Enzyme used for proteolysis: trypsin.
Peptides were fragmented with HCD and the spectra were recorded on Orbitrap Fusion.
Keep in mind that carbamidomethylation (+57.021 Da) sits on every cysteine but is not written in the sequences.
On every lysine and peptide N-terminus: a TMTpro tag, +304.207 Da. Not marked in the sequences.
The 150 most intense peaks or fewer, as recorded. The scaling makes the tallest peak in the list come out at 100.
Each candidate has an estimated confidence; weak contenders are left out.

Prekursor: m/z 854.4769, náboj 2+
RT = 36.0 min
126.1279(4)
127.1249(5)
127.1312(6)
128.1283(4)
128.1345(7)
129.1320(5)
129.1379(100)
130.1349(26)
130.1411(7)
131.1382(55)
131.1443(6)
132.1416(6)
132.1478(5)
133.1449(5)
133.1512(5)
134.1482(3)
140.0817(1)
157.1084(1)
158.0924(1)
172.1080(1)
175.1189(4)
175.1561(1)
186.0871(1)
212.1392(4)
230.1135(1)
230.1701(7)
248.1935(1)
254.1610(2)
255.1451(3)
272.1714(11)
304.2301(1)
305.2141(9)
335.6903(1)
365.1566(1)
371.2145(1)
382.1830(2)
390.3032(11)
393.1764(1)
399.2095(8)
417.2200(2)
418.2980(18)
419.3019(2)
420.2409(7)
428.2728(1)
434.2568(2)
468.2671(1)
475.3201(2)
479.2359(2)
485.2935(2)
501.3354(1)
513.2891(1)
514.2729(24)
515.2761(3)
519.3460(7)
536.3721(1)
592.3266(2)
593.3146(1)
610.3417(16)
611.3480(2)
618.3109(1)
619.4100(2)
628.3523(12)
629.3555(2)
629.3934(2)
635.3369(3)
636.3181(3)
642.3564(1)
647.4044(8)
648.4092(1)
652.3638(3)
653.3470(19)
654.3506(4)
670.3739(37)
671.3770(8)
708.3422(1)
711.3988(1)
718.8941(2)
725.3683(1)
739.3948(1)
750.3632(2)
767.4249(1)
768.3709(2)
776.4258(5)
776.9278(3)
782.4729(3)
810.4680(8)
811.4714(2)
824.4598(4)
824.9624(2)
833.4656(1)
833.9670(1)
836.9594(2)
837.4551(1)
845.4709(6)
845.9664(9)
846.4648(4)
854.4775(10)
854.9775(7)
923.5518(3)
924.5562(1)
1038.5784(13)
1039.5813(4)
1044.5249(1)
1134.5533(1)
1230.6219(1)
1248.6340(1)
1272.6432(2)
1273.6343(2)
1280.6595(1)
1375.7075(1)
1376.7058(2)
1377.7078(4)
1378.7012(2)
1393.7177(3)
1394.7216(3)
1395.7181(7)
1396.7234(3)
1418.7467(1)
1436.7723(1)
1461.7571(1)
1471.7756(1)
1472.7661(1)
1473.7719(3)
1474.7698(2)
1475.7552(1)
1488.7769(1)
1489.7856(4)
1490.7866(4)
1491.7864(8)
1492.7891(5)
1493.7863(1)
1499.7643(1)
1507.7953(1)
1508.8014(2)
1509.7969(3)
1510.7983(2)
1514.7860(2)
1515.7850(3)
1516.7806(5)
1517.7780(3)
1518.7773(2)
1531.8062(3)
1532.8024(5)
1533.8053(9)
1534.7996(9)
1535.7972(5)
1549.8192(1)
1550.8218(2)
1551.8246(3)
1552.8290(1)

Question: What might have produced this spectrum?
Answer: LTQYIDGQGRPR (very high)

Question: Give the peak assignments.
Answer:
126.1279  reporter
127.1249  reporter
127.1312  reporter
128.1283  reporter
128.1345  reporter
129.1320  reporter
129.1379  reporter
130.1349  reporter
130.1411  reporter
131.1382  reporter
131.1443  reporter
132.1416  reporter
132.1478  reporter
133.1449  reporter
133.1512  reporter
134.1482  reporter
157.1084  y1-H2O
158.0924  y1-NH3
175.1189  y1
186.0871  internal-GQ
230.1135  internal-TQ
254.1610  y2-H2O
255.1451  y2-NH3
272.1714  y2
305.2141  intact tag
335.6903  y6 2+
390.3032  a1
393.1764  internal-TQY
399.2095  internal-GQGR
418.2980  b1
419.3019  b1 M+1
428.2728  y3
468.2671  y4-NH3
485.2935  y4
501.3354  b2-H2O
519.3460  b2
619.4100  a3
629.3934  b3-H2O
647.4044  b3
648.4092  b3 M+1
653.3470  y6-NH3
654.3506  y6-NH3 M+1
670.3739  y6
671.3770  y6 M+1
718.8941  b10 2+
767.4249  b11 2+
768.3709  y7-NH3
782.4729  a4
810.4680  b4
811.4714  b4 M+1
845.4709  parent-H2O 2+
845.9664  parent-NH3 2+
846.4648  parent-NH3 2+ M+1
854.4775  parent 2+
854.9775  parent 2+ M+1
923.5518  b5
924.5562  b5 M+1
1038.5784  b6
1039.5813  b6 M+1
1044.5249  y9-NH3
1272.6432  y11-H2O
1436.7723  b10